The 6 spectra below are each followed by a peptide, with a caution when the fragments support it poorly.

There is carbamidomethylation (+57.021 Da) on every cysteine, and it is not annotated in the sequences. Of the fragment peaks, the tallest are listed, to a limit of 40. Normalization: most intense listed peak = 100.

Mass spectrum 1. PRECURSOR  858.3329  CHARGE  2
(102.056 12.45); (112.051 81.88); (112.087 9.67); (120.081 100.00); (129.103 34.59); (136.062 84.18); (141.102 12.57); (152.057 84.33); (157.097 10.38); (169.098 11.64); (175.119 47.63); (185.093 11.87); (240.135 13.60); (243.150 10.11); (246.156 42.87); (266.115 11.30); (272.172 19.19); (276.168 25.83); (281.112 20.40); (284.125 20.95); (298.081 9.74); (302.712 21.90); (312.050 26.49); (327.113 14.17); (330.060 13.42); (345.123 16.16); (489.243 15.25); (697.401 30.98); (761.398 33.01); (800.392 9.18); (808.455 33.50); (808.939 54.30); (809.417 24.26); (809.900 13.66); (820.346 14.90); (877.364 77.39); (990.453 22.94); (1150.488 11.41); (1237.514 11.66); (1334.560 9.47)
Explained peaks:
ion	m/z
imm(E)	102.056
imm(R-NH3)	112.087
b2-H3PO4	169.098
y1	175.119
y2	246.156
b3-H3PO4	284.125
PSC-H2O internal	327.113
PSC internal	345.123
y4	489.243
y7	820.346
y8	877.364
y9	990.453
y10	1150.488
y11	1237.514
y12	1334.560
Peptide candidates:
* S[+79.9663]VDPSCIGSEDQDAR [99%]
Elemental formula: C63H103N20O32PS

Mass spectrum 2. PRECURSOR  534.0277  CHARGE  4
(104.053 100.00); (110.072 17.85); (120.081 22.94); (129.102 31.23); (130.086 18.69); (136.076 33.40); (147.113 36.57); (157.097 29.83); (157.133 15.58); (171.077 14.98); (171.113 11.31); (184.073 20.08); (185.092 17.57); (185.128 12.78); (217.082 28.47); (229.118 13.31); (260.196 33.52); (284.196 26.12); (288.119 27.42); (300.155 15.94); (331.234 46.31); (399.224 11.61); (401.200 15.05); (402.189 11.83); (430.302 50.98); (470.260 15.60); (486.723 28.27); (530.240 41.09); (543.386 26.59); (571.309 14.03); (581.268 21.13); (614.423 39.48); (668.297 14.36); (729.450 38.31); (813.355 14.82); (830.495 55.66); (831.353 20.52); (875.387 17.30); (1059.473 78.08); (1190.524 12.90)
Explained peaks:
ion	m/z
imm(M)	104.053
imm(H)	110.072
y1-H2O	129.102
y1-NH3	130.086
imm(Y)	136.076
y1	147.113
a2	157.097
AI-CO internal	157.133
VA internal	171.113
b2	185.092
AI internal	185.128
TD internal	217.082
LD internal	229.118
y2	260.196
AIV internal	284.196
TDA internal	288.119
DAI internal	300.155
y3	331.234
DAIV internal	399.224
ITDA internal	401.200
y4	430.302
b10(2+)	530.240
y5	543.386
b6	581.268
y6	614.423
b7	668.297
y7	729.450
b8-H2O	813.355
y8	830.495
b10	1059.473
b11	1190.524
Peptide candidates:
* SPSTHASYLDMITDAIVALK [99%]
Elemental formula: C94H153N23O31S

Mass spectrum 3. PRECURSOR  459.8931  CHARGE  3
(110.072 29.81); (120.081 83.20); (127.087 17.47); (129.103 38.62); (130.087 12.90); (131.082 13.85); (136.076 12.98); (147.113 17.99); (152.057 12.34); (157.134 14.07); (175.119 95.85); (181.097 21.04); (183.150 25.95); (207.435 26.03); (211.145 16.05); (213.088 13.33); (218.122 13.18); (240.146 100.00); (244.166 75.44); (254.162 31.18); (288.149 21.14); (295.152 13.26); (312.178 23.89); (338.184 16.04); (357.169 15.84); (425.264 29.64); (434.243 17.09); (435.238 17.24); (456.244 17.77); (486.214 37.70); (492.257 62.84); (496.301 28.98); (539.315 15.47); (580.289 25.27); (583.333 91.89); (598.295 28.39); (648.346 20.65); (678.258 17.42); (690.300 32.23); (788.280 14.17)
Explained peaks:
ion	m/z
imm(H)	110.072
y1	175.119
b2	254.162
y2-NH3	295.152
y2	312.178
b3-NH3	338.184
y3	425.264
y4	496.301
y5	583.333
b6-H3PO4	598.295
b6-H2O	678.258
Peptide candidates:
* RPTS[+79.9663]SSVSALHR [35%]
* RPT[+79.9663]SSSVSALHR [25%]
* RPTSS[+79.9663]SVSALHR [20%]
* RPTSSS[+79.9663]VSALHR [15%]

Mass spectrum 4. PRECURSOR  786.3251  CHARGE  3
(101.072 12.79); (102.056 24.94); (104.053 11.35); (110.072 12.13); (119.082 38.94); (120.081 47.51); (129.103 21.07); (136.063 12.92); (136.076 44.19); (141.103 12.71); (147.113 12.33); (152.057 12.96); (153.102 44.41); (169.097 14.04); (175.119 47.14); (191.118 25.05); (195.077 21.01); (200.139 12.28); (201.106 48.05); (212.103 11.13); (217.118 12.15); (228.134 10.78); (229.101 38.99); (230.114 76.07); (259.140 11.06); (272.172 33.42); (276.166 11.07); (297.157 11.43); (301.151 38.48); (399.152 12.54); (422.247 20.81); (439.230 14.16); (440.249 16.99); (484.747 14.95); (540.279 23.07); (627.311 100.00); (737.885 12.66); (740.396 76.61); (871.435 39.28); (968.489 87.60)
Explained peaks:
ion	m/z
imm(Q)	101.072
imm(E)	102.056
imm(M)	104.053
imm(Y)	136.076
y1	175.119
PM-CO internal	201.106
b2-H2O	212.103
PM internal	229.101
b2	230.114
y2-NH3	259.140
y2	276.166
b3	301.151
y3	439.230
y8(2+)	484.747
y4	540.279
y5	627.311
y6	740.396
y7	871.435
y8	968.489
Peptide candidates:
* TQAYNGEVS[+79.9663]DDEPMLSTYTR [95%]
Elemental formula: C95H146N25O41PS

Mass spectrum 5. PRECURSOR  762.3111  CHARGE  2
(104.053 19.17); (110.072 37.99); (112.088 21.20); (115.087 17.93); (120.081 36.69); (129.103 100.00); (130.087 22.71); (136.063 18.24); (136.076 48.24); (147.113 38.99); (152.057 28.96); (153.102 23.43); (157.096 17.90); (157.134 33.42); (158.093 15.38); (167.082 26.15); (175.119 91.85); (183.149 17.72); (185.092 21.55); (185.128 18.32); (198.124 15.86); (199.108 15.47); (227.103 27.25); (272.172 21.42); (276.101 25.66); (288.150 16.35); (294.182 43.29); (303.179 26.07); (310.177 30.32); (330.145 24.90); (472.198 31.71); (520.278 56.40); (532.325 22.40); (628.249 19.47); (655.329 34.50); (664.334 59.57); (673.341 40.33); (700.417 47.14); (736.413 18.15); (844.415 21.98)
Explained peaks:
ion	m/z
imm(M)	104.053
imm(R-NH3)	112.088
imm(F)	120.081
y1-NH3	158.093
y1	175.119
b2	288.150
b4-H3PO4	472.198
y4	532.325
y6	700.417
Peptide candidates:
* RMS[+79.9663]DSS[+79.9663]PAPLFR [65%]
* RMS[+79.9663]DS[+79.9663]SPAPLFR [15%]
* RMSDS[+79.9663]S[+79.9663]PAPLFR [5%]

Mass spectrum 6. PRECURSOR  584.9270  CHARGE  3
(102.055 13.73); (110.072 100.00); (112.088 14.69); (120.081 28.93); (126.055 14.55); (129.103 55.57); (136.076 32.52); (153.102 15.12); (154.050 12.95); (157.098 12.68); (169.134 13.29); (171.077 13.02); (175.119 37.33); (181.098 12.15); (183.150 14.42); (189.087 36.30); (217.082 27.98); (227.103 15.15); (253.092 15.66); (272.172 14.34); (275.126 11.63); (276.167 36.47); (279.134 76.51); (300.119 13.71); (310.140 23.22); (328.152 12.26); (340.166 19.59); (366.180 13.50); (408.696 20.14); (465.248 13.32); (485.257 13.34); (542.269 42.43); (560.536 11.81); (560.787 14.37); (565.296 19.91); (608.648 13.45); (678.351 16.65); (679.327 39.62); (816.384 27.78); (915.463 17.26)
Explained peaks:
ion	m/z
imm(E)	102.055
imm(H)	110.072
imm(R-NH3)	112.088
y1	175.119
a2	189.087
b2	217.082
PE internal	227.103
HH internal	275.126
y2	276.167
b3-H3PO4	300.119
PET-H2O internal	310.140
PET internal	328.152
y5(2+)	340.166
y6(2+)	408.696
y4	542.269
y9(2+)	565.296
y11(2+)	678.351
y5	679.327
y6	816.384
y7	915.463
Peptide candidates:
* SET[+79.9663]PETIVHHHETR [95%]
* S[+79.9663]ETPETIVHHHETR [5%]
Elemental formula: C70H110N23O28P

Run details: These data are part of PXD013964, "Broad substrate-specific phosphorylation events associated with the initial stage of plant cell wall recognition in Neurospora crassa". In terms of species, the sample is from Neurospora crassa. The protease used was trypsin. MS instrument: Q Exactive.